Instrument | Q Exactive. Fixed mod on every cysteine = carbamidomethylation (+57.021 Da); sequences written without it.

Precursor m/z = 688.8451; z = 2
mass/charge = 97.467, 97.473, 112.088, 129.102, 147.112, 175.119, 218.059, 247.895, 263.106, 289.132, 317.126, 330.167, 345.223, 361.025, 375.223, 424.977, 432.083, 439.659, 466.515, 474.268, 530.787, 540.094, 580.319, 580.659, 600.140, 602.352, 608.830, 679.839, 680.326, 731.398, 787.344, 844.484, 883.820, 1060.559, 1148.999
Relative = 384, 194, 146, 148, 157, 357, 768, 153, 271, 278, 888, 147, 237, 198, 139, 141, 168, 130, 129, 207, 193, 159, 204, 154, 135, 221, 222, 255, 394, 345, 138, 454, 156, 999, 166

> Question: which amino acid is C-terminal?
Arginine (R)

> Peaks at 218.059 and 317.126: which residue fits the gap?
Gap of 99.067 observed, consistent with residue mass 99.068 for valine (V).

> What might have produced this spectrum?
{"CGVSELEKEGLR": 0.99}

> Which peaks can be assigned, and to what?
112.09 Imm-R-NH3, 175.12 y1, 218.06 b2, 289.13 a3, 317.13 b3, 330.17 SEL internal, 345.22 y3, 474.27 y4, 530.79 y9 2+, 580.32 y10 2+, 602.35 y5, 608.83 y11 2+, 679.84 precursor-H2O 2+, 680.33 precursor-NH3 2+, 731.40 y6, 844.48 y7, 1060.56 y9